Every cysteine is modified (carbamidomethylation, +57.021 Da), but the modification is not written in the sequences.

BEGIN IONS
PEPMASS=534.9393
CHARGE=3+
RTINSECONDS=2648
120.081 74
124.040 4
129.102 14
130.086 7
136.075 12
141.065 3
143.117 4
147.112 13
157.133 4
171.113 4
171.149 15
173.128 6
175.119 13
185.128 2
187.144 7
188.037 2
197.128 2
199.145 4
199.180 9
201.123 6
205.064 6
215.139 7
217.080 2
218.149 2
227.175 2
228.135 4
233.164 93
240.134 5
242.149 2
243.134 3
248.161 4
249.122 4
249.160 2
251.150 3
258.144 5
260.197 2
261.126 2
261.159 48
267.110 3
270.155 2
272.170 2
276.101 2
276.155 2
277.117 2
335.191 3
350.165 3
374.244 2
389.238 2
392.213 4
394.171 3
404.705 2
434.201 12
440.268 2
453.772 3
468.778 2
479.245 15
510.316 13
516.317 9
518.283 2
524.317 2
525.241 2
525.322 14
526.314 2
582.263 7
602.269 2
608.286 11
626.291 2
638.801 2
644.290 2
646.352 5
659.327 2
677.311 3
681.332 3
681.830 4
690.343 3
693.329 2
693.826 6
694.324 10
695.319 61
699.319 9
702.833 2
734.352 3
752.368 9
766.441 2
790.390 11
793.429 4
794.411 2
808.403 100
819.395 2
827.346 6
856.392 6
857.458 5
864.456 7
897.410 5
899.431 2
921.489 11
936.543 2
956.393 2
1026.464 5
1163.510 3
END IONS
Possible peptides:
1. VVQLHEYSEELEK	90%
Modifications: none | Monoisotopic mass: 1601.7937 Da | Precursor mass error: +1.5 ppm | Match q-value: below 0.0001 | Protein match: Structural maintenance of chromosomes protein 1A (Smc1a, Q9CU62) | Protein's organism: Mus musculus | Precursor neutral mass: 1601.796 Da | Residues whose order the peaks leave open: S8-E9
Explained peaks: y1 at 147.112, y2 at 276.155, y3 at 389.238, y4 at 518.283, y6 at 734.352, y7 at 897.410, y8 at 1026.464, y9 at 1163.510, y9 2+ at 582.263, y10 2+ at 638.801, y11 2+ at 702.833, y12 2+ at 752.368, b2 at 199.145, y1-H2O at 129.102, y1-NH3 at 130.086, y2-H2O at 258.144, y11-H2O 2+ at 693.826, y11-NH3 2+ at 694.324, a2 at 171.149, imm. Y at 136.075
Likely co-fragmented peptide: FLLSESGSTK [z=2] - y2 at 248.161, b2 at 261.159, y3 at 335.191, b3 at 374.244, y4 at 392.213, y5 at 479.245, y6 at 608.286, y7 at 695.319, y8 at 808.403, y9 at 921.489

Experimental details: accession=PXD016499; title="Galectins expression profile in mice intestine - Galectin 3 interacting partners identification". Derived from Mus musculus. Conditions of this sample: strain: C57BL/6; material: jejunum enterocytes. Protein digestion was performed with trypsin. Ion dissociation was performed by HCD.